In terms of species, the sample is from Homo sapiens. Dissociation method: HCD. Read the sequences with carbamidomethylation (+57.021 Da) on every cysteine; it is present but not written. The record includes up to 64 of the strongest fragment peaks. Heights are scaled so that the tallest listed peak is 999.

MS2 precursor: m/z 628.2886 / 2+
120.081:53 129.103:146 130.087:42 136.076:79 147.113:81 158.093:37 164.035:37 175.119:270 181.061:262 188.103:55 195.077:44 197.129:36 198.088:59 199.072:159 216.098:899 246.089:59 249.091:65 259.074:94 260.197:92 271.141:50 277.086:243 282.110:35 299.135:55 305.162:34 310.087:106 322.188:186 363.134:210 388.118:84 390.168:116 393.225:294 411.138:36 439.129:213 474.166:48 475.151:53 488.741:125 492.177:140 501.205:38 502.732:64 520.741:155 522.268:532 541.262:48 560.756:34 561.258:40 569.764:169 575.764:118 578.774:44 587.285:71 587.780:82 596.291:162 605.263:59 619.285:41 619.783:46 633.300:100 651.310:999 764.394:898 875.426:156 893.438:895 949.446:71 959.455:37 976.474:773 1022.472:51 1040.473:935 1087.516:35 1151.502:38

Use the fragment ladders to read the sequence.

From precursor m/z 628.2886 and charge 2+, the neutral mass comes to 1254.563 Da.

Here is the y series, read from the C-terminus and starting from water plus a proton (19.018):
y1 175.119: +156.101 = R
y2 322.188: +147.069 = F
y3 393.225: +71.037 = A
y4 522.268: +129.043 = E
y5 651.310: +129.042 = E
y6 764.394: +113.084 = L/I
y7 893.438: +129.044 = E
y8 1040.473: +147.035 = M(+15.99)
End of the y ladder to MH+: 215.10 = a mass that would fit N + T, or Q + S

b ladder, read from the N-terminal end, beginning with a proton (1.007):
b2 216.098: +215.091 = a mass that would fit N + T, or Q + S
b3 363.134: +147.036 = M(+15.99)
b4 492.177: +129.043 = E
b5 605.263: +113.086 = L/I

These singly charged ions give only part of the sequence: {215.091}M(+15.99)ELEEAFR. Each L may be isoleucine.

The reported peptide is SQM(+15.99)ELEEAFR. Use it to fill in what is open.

Gap 215.091 -> SQ (215.091)
The peptide's calculated mass is 1254.555 Da.

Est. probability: 99%
Peak identities:
- Imm-F, 120.081
- y1-NH3, 158.093
- y1, 175.119
- a2, 188.103
- b2-H2O, 198.088
- b2-NH3, 199.072
- b2, 216.098
- internal M(+15.99)E-CO, 249.091
- internal M(+15.99)E-H2O, 259.074
- internal M(+15.99)E, 277.086
- b3-CH4SO, 299.135
- y2-NH3, 305.162
- y2, 322.188
- b3, 363.134
- internal M(+15.99)EL, 390.168
- y3, 393.225
- b4-H2O, 474.166
- b4-NH3, 475.151
- y8-CH4SO++, 488.741
- b4, 492.177
- y8++, 520.741
- y4, 522.268
- b5-CH4SO, 541.262
- y9-H2O++, 575.764
- precursor-CH4SO++, 596.291
- b5, 605.263
- precursor-H2O++, 619.285
- precursor-H2O++ 13C, 619.783
- y5-H2O, 633.300
- y5, 651.310
- y6, 764.394
- y7-H2O, 875.426
- y7, 893.438
- y8-CH4SO, 976.474
- y8-H2O, 1022.472
- y8, 1040.473
- y9-NH3, 1151.502